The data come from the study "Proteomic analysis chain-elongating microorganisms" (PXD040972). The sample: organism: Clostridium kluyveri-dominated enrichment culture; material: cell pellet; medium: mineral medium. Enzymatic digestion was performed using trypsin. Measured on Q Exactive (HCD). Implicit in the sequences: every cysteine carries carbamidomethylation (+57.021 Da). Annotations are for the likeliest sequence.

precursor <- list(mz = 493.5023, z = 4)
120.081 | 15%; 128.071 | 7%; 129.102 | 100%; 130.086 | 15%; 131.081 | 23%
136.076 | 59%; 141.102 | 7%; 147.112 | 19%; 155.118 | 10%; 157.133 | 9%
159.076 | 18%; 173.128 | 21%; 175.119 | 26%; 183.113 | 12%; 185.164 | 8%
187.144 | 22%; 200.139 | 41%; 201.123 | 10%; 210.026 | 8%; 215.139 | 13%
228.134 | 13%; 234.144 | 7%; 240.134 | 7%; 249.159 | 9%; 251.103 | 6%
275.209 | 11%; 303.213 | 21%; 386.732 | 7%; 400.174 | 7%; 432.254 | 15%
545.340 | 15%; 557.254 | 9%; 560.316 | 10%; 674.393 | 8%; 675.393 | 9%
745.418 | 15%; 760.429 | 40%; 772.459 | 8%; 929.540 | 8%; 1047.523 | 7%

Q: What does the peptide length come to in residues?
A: 17 residues.

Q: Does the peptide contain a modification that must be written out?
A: No, there is none to report.

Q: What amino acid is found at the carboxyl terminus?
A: R, arginine.

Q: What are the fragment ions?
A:
- y1, 175.12
- y2, 303.21
- y3, 432.25
- y4, 545.34
- y6, 745.42
- y8, 929.54
- b10^2, 557.25
- a2, 159.08
- imm Y, 136.08

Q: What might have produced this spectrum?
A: DAKPNDTHYALAELEKR
Posterior probability: 0.99
Next best: none